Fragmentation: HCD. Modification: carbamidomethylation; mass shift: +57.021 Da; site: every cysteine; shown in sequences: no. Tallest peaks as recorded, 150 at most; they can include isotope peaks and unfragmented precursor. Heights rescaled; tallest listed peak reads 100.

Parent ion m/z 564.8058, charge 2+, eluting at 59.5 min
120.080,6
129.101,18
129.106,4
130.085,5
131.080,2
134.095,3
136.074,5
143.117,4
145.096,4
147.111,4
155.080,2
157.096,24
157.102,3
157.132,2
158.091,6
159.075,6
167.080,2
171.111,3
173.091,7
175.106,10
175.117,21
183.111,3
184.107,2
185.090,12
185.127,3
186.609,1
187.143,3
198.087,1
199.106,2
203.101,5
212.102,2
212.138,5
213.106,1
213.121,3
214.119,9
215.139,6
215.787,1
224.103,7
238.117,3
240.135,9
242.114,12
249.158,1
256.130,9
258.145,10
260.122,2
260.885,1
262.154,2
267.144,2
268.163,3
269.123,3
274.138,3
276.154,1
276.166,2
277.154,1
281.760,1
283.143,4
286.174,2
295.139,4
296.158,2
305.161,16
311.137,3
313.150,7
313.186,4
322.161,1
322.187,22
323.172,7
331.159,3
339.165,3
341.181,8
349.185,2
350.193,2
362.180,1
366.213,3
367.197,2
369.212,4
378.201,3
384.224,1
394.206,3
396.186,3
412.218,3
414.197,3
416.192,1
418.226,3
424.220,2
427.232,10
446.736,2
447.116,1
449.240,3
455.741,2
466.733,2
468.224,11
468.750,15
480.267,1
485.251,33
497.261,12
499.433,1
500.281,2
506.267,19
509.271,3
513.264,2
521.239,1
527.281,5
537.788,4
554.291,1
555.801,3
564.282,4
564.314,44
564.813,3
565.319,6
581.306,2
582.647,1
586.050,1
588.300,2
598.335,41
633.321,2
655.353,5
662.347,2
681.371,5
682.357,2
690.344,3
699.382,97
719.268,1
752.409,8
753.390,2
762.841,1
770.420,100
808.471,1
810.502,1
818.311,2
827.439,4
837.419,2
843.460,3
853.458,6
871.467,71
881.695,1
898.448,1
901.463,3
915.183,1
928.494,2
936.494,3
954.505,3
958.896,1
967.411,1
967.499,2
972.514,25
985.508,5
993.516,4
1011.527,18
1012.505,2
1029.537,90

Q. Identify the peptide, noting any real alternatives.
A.
  VGTTATLYFR (near certain)

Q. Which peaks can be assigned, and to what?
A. 120.080 is F immonium; 129.101 is a2; 131.080 is int(GT-CO); 136.074 is Y immonium; 145.096 is int(TA-CO); 155.080 is int(TA-H2O); 157.096 is b2; 158.091 is y1-NH3; 159.075 is int(GT); 173.091 is int(TA); 175.106 is int(TT-CO); 175.117 is y1; 185.090 is int(TT-H2O); 187.143 is int(TL-CO); 203.101 is int(TT); 215.139 is int(TL); 240.135 is b3-H2O; 242.114 is int(GTT-H2O); 249.158 is int(LY-CO); 256.130 is int(TTA-H2O); 258.145 is b3; 260.122 is int(GTT); 274.138 is int(TTA); 277.154 is int(LY); 283.143 is int(YF-CO); 286.174 is int(ATL); 305.161 is y2-NH3; 311.137 is int(YF); 322.187 is y2; 331.159 is int(GTTA); 341.181 is b4-H2O; 350.193 is y5 2+; 378.201 is int(TLY); 412.218 is b5-H2O; 424.220 is int(LYF); 427.232 is y7-H2O 2+; 449.240 is int(ATLY); 468.224 is y3-NH3; 485.251 is y3; 506.267 is y9-H2O 2+; 513.264 is b6-H2O; 555.801 is p-H2O 2+; 581.306 is y4-NH3; 598.335 is y4; 681.371 is y5-H2O; 682.357 is y5-NH3; 699.382 is y5; 752.409 is y6-H2O; 753.390 is y6-NH3; 770.420 is y6; 853.458 is y7-H2O; 871.467 is y7; 972.514 is y8; 1011.527 is y9-H2O; 1012.505 is y9-NH3; 1029.537 is y9

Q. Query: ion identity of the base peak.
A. Assignment for m/z 770.420: y6, i.e. the last 6 residues (ATLYFR), charge 1+.